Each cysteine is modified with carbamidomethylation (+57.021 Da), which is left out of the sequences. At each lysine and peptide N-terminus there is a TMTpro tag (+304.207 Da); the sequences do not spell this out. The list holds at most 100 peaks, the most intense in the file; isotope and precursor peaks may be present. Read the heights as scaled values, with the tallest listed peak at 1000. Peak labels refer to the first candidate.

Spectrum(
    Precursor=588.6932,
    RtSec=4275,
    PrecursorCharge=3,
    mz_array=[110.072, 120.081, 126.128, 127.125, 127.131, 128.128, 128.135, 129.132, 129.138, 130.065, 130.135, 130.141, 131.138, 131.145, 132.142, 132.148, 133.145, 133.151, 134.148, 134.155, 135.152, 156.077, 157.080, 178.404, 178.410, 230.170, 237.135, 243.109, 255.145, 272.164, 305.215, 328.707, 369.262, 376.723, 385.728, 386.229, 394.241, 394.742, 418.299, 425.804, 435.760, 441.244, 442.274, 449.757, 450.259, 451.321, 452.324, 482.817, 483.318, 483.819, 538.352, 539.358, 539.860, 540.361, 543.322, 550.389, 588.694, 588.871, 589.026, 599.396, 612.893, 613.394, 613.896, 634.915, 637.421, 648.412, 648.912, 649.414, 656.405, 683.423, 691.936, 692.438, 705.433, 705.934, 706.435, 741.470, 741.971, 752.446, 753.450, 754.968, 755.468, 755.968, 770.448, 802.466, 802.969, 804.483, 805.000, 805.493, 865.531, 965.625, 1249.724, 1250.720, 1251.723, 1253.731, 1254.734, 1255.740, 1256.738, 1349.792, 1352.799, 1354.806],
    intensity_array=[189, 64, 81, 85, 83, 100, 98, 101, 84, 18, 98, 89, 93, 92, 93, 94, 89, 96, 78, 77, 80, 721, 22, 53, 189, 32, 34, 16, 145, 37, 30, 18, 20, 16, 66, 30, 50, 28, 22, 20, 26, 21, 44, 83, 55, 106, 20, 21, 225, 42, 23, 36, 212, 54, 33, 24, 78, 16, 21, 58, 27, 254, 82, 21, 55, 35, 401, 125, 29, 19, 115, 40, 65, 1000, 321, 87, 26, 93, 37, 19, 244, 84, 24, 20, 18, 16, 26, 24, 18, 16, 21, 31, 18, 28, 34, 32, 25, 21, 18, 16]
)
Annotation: 156.077 y1 | 255.145 y2 | 369.262 b1(2+) | 425.804 b2(2+) | 965.625 b3 | 483.318 b3(2+) | 539.860 b4(2+) | 613.394 b5(2+) | 648.912 b6(2+) | 705.934 b7(2+) | 755.468 b8(2+) | 805.000 b9(2+) | 237.135 y2-18 | 588.694 precursor(3+) | 110.072 immonium H | 120.081 immonium F | 305.215 tag ion | 126.128 reporter | 127.125 reporter | 127.131 reporter | 128.128 reporter | 128.135 reporter | 129.132 reporter | 129.138 reporter | 130.135 reporter | 130.141 reporter | 131.138 reporter | 131.145 reporter | 132.142 reporter | 132.148 reporter | 133.145 reporter | 133.151 reporter | 134.148 reporter | 134.155 reporter | 135.152 reporter | 157.080 y1 iso1 | 483.819 b3(2+) iso1 | 540.361 b4(2+) iso1 | 589.026 precursor(3+) iso1 | 613.896 b5(2+) iso1 | 649.414 b6(2+) iso1 | 706.435 b7(2+) iso1 | 755.968 b8(2+) iso1
Putative peptide: KLDLFANVVH, confident
Modified residues: only the fixed ones | Formula: C70[13C]14H136N16[15N]4O20 | Precursor error: -0.7 ppm | Matched intensity: 74% | Bonds covered: 9 of 9 | Source protein: Isocitrate dehydrogenase [NAD] subunit beta, mitochondrial (IDH3B, O43837) | Residues: 135-144 | Measured neutral mass: 1763.058 Da | Cleavage: one end was not made by the enzyme | Residues the ladder does not order: none

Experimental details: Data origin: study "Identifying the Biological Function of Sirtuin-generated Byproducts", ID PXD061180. Taxon: Homo sapiens. Conditions of this sample: strain: HCT116; material: cell lysate; extract: soluble fraction after 48-58 °C heat gradient; multiplexed treatments: water control, O-acetyl-ADP-ribose, ADP-ribose, nicotinamide, NAD, AMP (1 mM each). Proteolytic enzyme: trypsin. Spectra from Orbitrap Fusion Lumos, fragmentation method HCD.